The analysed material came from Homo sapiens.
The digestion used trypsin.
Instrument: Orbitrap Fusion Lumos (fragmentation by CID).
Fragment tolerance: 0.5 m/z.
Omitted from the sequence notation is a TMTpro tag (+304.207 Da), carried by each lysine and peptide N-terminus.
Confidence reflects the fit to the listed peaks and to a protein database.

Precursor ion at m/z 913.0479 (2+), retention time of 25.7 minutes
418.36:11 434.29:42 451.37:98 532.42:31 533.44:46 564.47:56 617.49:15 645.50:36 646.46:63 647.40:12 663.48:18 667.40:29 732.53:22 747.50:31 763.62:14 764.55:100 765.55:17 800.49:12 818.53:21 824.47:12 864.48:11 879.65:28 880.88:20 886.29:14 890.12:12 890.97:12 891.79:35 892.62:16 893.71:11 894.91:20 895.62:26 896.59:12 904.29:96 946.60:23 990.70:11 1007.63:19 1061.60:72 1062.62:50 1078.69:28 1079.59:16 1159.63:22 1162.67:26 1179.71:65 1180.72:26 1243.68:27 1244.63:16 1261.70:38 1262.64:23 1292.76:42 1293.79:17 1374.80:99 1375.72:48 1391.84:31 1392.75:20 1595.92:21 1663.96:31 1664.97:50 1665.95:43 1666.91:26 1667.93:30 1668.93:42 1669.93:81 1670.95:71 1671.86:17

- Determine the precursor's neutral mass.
  1824.081 Da, the result of (m/z minus 1.00728) times 2.

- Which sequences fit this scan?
  1) EVITAQDTVIK | 0.99

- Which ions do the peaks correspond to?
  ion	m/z
b1	434.29
y1	451.37
b2	533.44
y2	564.47
y3-H2O	645.50
b3	646.46
b3 iso1	647.40
y3	663.48
b4	747.50
y4	764.55
y4 iso1	765.55
b5-H2O	800.49
b5	818.53
y5	879.65
p-H2O^2	904.29
b6	946.60
y6	1007.63
b7	1061.60
b7 iso1	1062.62
y7	1078.69
y7 iso1	1079.59
b8	1162.67
y8	1179.71
y8 iso1	1180.72
b9-H2O	1243.68
b9-H2O iso1	1244.63
b9	1261.70
b9 iso1	1262.64
y9	1292.76
y9 iso1	1293.79
b10	1374.80
b10 iso1	1375.72
y10	1391.84
y10 iso1	1392.75

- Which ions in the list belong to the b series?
  b1, b2, b3, b4, b5, b6, b7, b8, b9 and b10.

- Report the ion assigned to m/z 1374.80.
  m/z 1374.80 is identified as b10, representing the first 10 residues (EVITAQDTVI), charge 1+.